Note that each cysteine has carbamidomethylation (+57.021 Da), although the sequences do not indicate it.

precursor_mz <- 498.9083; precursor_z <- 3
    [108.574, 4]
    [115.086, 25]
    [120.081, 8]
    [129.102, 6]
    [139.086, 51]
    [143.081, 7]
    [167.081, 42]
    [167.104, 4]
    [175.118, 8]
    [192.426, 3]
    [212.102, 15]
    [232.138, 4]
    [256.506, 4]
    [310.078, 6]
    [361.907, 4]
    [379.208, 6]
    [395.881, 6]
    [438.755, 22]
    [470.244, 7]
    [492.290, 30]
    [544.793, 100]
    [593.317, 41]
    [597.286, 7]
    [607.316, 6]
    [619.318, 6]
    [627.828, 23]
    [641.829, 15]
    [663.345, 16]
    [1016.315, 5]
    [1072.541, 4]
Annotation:
| m/z | ion |
|---|---|
| 544.793 | y9++ |
| 593.317 | y10++ |
| 492.290 | y4 |
| 115.086 | a2 |
| 627.828 | y11-H3PO4++ |
| 438.755 | y7++ |
| 663.345 | y12-H3PO4++ |
| 212.102 | b3-H3PO4 |
| 175.118 | y1 |
| 120.081 | immonium F |
| 143.081 | b2 |
| 395.881 | y10+++ |
| 379.208 | y3 |
| 607.316 | y5 |
| 310.078 | b3 |
| 232.138 | y2 |
Top candidate: AAS(+79.97)PPDRIDIFGR
Reliability: 0.99
Mods: phosphorylation on S3; Chemical formula: C62H100N19O22P; Explained intensity: 67%; Bond coverage: 9 of 12; Source protein: Arginine and glutamate-rich protein 1 (arglu1, Q6P2W5); Position in protein: 67-79; Taxon: Xenopus tropicalis; Stretches of unproven order: P5-D6, R7-I8

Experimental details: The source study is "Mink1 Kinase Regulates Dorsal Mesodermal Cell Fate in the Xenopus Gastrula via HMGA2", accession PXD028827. The sample material stems from Xenopus tropicalis. MS used: LTQ Orbitrap Elite.